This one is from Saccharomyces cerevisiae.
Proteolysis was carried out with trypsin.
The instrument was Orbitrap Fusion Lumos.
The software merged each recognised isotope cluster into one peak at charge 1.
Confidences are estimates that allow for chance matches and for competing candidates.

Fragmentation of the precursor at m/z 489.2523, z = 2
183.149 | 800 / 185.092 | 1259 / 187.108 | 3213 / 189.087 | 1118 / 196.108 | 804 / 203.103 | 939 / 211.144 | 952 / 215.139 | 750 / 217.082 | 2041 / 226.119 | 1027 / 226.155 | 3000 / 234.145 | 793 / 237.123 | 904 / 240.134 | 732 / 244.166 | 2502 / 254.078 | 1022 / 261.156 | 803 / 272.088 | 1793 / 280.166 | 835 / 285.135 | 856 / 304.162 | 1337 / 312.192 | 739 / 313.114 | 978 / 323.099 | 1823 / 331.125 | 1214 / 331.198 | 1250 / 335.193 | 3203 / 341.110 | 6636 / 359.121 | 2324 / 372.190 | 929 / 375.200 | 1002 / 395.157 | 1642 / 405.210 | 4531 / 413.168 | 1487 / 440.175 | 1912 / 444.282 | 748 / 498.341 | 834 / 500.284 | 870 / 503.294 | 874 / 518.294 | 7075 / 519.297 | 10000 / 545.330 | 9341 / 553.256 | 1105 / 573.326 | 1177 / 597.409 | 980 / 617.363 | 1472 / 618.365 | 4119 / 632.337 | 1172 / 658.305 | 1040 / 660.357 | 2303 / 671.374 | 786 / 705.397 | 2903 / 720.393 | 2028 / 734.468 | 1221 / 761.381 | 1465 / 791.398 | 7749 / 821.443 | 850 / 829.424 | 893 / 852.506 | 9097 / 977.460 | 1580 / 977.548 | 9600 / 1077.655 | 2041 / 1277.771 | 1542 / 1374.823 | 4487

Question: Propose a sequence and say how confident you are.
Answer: {"SVMDPITSK": "99%"}

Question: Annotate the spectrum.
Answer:
m/z 234.15: y2 +SK
m/z 335.19: y3 +T
m/z 545.33: y5 +PI
m/z 660.36: y6 +D
m/z 791.40: y7 +M
m/z 187.11: b2 +SV

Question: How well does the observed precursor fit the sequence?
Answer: The theoretical value, m/z 489.2522, yields a relative error of +0.1 ppm.

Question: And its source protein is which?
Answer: Exosome complex exonuclease DIS3 (DIS3, Q08162), residues 985 to 993.